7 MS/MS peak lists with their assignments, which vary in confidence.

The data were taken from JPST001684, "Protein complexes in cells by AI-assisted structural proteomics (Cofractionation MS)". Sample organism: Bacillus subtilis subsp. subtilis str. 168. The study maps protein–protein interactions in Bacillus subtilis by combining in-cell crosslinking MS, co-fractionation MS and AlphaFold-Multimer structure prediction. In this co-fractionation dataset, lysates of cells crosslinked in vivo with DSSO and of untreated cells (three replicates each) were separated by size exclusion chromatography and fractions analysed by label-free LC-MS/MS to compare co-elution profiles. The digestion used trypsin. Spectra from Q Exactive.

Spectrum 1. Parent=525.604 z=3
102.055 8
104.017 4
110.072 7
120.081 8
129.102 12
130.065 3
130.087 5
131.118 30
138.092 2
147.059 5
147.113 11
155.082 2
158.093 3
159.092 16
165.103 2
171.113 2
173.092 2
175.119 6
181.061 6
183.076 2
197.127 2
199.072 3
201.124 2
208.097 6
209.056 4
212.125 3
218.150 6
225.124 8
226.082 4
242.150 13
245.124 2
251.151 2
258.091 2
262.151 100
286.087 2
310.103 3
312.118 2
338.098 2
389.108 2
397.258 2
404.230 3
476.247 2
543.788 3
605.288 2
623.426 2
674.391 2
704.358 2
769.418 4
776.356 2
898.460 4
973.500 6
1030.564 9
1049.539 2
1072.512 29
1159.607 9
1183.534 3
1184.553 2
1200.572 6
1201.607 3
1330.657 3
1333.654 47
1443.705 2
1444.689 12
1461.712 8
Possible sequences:
* LQC[+71.0371]EGLRVEVDSR - fairly high
Neutral mass: 1573.790 Da
Peak labels: 262.151 (y2) | 1333.654 (y11) | 242.150 (b2) | 1444.689 (y12-NH3) | 1159.607 (y10) | 1030.564 (y9) | 225.124 (b2-NH3) | 102.055 (imm. E) | 1461.712 (y12) | 175.119 (y1) | 158.093 (y1-NH3) | 171.113 (GL internal) | 245.124 (y2-NH3) | 1443.705 (y12-H2O) | 605.288 (y5) | 476.247 (y4) | 704.358 (y6)

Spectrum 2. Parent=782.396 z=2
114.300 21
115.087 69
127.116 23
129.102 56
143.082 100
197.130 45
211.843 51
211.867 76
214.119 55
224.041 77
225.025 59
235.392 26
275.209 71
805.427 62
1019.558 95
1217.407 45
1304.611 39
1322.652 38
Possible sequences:
* AAVDGMTLTWQDKK - fairly high
Share of listed intensity explained: 49%
Bond coverage: 5 of 13
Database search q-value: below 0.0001
Neutral mass: 1562.777 Da
Peak labels: 143.082 (b2) | 1019.558 (y8) | 275.209 (y2) | 115.087 (a2) | 805.427 (y6) | 129.102 (y1-H2O) | 1322.652 (y11)

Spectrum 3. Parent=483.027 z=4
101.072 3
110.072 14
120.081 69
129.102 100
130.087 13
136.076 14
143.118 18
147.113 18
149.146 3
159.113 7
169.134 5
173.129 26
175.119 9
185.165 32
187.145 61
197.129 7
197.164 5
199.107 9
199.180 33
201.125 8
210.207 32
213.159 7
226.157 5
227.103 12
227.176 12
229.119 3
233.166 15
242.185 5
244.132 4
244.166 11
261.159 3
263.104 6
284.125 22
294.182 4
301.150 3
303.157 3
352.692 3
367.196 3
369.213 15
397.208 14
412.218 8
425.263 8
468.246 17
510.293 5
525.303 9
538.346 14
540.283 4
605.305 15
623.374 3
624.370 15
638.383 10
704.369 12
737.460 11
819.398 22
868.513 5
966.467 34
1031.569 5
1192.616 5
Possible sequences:
* VLKPEGILLFDVHSSFK - high
Share of listed intensity explained: 54%
Bond coverage: 11 of 16
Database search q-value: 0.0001
Neutral mass: 1928.079 Da
Peak labels: 129.102 (y1-H2O) | 120.081 (imm. F) | 966.467 (y8) | 185.165 (a2) | 284.125 (PEG internal) | 819.398 (y7) | 147.113 (y1) | 468.246 (y4) | 624.370 (b6) | 605.305 (y5) | 397.208 (PEGI internal) | 110.072 (imm. H) | 130.087 (y1-NH3) | 704.369 (y6) | 737.460 (b7) | 412.218 (KPEG internal) | 213.159 (b2) | 510.293 (PEGIL internal) | 1192.616 (y10) | 540.283 (y9(2+)) | 294.182 (y2) | 623.374 (PEGILL internal) | 352.692 (y6(2+)) | 303.157 (y5(2+))

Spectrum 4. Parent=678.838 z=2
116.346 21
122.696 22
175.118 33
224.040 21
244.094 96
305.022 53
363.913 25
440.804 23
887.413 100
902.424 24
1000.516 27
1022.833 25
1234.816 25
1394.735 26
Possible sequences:
* ENIISAAHC[+71.0371]ATR - fairly high
Neutral mass: 1355.661 Da
Peak labels: 887.413 (y8) | 244.094 (b2) | 175.118 (y1) | 1000.516 (y9)

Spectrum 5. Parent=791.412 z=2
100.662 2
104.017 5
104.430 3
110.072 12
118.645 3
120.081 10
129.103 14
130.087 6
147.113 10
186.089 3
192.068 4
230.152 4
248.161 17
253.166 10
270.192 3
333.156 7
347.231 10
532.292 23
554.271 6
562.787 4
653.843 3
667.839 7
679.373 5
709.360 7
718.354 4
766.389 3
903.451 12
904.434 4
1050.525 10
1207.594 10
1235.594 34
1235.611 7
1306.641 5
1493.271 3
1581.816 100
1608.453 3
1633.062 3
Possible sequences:
* LRFDFSHFGQVTK - high
Share of listed intensity explained: 84%
Bond coverage: 9 of 12
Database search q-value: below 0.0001
Neutral mass: 1580.809 Da
Peak labels: 1581.816 (precursor) | 1235.594 (b10) | 532.292 (b4) | 248.161 (y2) | 129.103 (y1-H2O) | 903.451 (b7) | 110.072 (imm. H) | 253.166 (b2-NH3) | 1050.525 (b8) | 147.113 (y1) | 120.081 (imm. F) | 347.231 (y3) | 709.360 (b12-H2O(2+)) | 333.156 (FGQ internal) | 667.839 (b11(2+)) | 554.271 (b9(2+)) | 130.087 (y1-NH3) | 679.373 (y6) | 230.152 (y2-H2O) | 718.354 (b12(2+)) | 766.389 (b6) | 186.089 (GQ internal) | 270.192 (b2)

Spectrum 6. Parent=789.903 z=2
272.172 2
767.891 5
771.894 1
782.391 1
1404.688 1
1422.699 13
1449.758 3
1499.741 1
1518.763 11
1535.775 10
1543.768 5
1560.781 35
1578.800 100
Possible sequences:
* EVGREYGTTTGRPR - low
Neutral mass: 1577.791 Da
Peak labels: 1578.800 (precursor) | 1449.758 (y13) | 272.172 (y2) | 1404.688 (b13)

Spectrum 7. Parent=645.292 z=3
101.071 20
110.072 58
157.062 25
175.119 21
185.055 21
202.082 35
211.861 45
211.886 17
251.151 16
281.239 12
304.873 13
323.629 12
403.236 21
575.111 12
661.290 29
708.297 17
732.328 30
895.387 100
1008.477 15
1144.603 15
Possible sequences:
* SNQDSGSIHIYAGGENER - fairly high
Share of listed intensity explained: 64%
Bond coverage: 6 of 17
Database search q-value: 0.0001
Neutral mass: 1932.854 Da
Peak labels: 895.387 (y8) | 110.072 (imm. H) | 202.082 (b2) | 732.328 (y7) | 661.290 (y6) | 185.055 (b2-NH3) | 175.119 (y1) | 101.071 (imm. Q) | 251.151 (IH internal) | 1008.477 (y9)